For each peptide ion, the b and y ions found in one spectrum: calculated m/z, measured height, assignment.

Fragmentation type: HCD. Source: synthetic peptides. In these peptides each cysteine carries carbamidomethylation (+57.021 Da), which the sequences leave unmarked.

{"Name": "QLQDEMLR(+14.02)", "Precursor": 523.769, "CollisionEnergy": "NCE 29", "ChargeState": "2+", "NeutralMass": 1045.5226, "ions": {"189.135": [68, "y(1)"], "242.150": [43, "b(2)"], "302.219": [49, "y(2)"], "370.208": [6, "b(3)"], "433.259": [54, "y(3)"], "562.302": [49, "y(4)"], "677.329": [100, "y(5)"], "805.387": [63, "y(6)"]}}

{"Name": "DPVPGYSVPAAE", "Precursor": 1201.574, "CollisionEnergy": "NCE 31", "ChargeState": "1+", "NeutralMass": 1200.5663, "ions": {"148.060": [2, "y(1)"], "213.087": [10, "b(2)"], "219.098": [7, "y(2)"], "312.155": [20, "b(3)"], "387.187": [100, "y(4)"], "409.208": [7, "b(4)"], "466.230": [5, "b(5)"], "629.293": [18, "b(6)"], "716.325": [16, "b(7)"], "815.393": [26, "b(8)"], "890.425": [41, "y(9)"]}}

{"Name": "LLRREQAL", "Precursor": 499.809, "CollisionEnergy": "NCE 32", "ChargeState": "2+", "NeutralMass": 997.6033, "ions": {"132.102": [8, "y(1)"], "203.139": [5, "y(2)"], "227.175": [2, "b(2)"], "270.192": [1, "b(4)++"], "334.714": [12, "b(5)++"], "383.277": [1, "b(3)"], "386.725": [2, "y(6)++"], "398.743": [6, "b(6)++"], "434.262": [3, "b(7)++"], "443.267": [100, "y(7)++"], "539.378": [1, "b(4)"], "616.341": [4, "y(5)"], "668.420": [2, "b(5)"]}}

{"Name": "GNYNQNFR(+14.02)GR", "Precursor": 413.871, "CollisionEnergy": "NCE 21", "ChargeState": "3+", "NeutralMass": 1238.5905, "ions": {"172.072": [13, "b(2)"], "201.632": [2, "y(3)++"], "275.166": [5, "y(4)++"], "332.188": [10, "y(5)++"], "335.135": [2, "b(3)"], "396.217": [36, "y(6)++"], "453.239": [57, "y(7)++"], "534.770": [100, "y(8)++"]}}

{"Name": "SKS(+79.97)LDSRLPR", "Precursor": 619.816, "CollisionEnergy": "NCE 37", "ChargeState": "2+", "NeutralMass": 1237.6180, "ions": {"175.119": [52, "y(1)"], "216.134": [61, "b(2)"], "272.172": [27, "y(2)"], "314.698": [100, "y(5)++"], "372.212": [7, "y(6)++"], "385.256": [11, "y(3)"], "428.754": [18, "y(7)++"], "628.389": [23, "y(5)"], "743.416": [8, "y(6)"], "856.500": [16, "y(7)"]}}